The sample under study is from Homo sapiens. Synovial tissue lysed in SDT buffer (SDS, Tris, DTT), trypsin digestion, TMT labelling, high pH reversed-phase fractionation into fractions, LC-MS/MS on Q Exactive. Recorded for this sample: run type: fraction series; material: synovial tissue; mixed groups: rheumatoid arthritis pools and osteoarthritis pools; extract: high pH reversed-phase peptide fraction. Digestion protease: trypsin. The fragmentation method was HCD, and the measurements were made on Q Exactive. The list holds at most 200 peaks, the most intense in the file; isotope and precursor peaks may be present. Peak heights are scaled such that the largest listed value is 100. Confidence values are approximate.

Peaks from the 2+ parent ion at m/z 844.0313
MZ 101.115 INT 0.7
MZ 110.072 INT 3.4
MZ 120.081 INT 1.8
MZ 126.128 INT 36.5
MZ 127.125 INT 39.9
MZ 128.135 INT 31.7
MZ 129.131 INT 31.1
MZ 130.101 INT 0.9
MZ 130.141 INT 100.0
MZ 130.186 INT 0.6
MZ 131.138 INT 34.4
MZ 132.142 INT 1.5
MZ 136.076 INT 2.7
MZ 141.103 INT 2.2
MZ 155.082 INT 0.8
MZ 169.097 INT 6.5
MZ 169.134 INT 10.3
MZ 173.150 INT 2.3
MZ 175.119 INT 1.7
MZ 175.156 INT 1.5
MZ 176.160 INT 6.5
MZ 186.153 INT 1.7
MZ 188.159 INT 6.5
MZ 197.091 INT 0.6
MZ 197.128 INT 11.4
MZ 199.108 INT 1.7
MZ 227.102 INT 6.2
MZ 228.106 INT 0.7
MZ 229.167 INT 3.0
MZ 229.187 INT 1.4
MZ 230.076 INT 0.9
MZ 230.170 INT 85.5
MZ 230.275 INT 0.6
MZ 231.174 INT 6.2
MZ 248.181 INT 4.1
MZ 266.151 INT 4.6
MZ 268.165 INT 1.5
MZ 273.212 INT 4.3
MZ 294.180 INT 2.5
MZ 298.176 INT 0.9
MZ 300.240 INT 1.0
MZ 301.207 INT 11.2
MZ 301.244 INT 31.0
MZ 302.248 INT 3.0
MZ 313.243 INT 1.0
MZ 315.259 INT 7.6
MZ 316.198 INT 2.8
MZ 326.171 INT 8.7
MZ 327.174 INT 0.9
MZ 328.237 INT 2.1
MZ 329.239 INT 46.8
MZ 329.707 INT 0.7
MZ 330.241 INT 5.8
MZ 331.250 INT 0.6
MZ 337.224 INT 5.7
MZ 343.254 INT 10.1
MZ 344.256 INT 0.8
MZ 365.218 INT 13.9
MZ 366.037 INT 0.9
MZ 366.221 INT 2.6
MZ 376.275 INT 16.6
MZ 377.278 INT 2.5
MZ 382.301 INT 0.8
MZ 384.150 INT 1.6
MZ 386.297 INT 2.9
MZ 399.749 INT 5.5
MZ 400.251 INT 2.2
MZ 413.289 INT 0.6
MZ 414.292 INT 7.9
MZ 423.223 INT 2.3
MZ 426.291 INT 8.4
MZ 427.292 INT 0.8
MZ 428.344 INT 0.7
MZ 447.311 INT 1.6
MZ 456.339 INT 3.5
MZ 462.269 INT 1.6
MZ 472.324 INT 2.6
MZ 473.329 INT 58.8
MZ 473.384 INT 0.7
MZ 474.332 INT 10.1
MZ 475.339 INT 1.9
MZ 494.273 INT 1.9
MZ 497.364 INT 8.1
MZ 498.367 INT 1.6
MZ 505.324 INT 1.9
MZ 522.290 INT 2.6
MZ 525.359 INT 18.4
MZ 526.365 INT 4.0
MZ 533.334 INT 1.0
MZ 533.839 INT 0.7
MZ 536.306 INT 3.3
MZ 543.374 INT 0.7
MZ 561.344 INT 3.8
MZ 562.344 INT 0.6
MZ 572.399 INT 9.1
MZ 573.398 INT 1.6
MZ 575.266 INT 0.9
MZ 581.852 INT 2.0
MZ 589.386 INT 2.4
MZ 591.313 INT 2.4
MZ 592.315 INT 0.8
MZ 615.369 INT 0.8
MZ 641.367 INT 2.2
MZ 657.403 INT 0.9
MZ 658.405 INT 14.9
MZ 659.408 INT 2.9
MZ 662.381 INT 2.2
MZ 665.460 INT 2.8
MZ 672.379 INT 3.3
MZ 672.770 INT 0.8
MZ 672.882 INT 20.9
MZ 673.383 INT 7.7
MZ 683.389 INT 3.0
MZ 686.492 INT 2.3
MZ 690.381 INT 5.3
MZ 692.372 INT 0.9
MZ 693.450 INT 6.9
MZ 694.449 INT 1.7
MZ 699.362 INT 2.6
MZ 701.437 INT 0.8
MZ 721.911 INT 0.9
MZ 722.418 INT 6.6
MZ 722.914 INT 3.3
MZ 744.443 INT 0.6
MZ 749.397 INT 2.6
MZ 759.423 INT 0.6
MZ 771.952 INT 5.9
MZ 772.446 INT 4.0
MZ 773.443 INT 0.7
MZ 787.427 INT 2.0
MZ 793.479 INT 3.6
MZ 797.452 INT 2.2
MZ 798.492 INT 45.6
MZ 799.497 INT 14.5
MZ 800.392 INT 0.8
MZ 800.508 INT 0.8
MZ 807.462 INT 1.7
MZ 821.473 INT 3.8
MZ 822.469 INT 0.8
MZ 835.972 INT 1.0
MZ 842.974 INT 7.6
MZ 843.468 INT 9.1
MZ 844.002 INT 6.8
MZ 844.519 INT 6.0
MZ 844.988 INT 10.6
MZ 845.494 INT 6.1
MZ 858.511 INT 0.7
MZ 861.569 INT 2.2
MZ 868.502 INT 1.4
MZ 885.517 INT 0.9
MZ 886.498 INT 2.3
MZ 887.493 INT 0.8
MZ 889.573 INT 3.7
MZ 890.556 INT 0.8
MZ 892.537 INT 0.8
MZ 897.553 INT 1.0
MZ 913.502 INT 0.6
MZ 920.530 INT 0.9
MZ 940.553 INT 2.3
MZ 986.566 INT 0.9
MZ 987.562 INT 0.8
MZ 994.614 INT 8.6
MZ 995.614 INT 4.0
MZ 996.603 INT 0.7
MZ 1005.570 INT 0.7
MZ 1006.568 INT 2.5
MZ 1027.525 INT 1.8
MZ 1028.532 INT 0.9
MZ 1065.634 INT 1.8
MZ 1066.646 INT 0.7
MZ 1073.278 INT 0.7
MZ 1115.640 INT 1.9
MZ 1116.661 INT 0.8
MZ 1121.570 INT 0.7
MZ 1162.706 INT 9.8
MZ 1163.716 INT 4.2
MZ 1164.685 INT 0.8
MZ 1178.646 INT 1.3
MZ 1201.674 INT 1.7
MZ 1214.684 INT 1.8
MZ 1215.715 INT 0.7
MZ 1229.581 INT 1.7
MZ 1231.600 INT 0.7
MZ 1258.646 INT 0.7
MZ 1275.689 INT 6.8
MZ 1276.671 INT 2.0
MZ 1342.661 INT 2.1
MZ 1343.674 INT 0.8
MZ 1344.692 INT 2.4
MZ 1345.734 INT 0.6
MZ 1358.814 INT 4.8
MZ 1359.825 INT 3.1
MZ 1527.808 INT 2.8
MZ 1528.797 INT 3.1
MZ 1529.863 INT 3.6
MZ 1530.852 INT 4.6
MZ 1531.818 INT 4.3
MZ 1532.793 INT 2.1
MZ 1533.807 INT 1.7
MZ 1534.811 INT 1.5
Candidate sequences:
- [TMT6plex]-VPVPAPVPEVPK[TMT6plex]: very high
Calculated monoisotopic mass: 1686.0486 Da; Precursor error: -0.3 ppm; Matched intensity: 64%; Backbone bonds with an ion: 11 of 11; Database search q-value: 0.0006; Protein's organism: Homo sapiens; Observed mass: 1686.048 Da
Ion assignments: 376.275 = y1; 473.329 = y2; 572.399 = y3; 701.437 = y4; 798.492 = y5; 897.553 = y6; 994.614 = y7; 533.334 = y8++; 1162.706 = y9; 581.852 = y9++; 1358.814 = y11; 329.239 = b1; 426.291 = b2; 525.359 = b3; 693.450 = b5; 889.573 = b7; 301.244 = a1; 497.364 = a3; 266.151 = internal PAP; 268.165 = internal VPA; 294.180 = internal PVP; 326.171 = internal VPE; 365.218 = internal PVPA; 423.223 = internal PVPE; 462.269 = internal PVPAP; 522.290 = internal PVPEV; 591.313 = internal PAPVPE; 230.170 = intact tag; 126.128 = reporter; 127.125 = reporter; 128.135 = reporter; 129.131 = reporter; 130.141 = reporter; 131.138 = reporter; 132.142 = reporter iso1; 231.174 = intact tag iso1; 302.248 = a1 iso1; 327.174 = internal VPE iso1; 330.241 = b1 iso1; 366.221 = internal PVPA iso1; 377.278 = y1 iso1; 427.292 = b2 iso1; 474.332 = y2 iso1; 475.339 = y2 iso2; 498.367 = a3 iso1; 526.365 = b3 iso1; 533.839 = y8++ iso1; 573.398 = y3 iso1; 592.315 = internal PAPVPE iso1; 694.449 = b5 iso1; 799.497 = y5 iso1; 995.614 = y7 iso1; 1163.716 = y9 iso1; 1359.825 = y11 iso1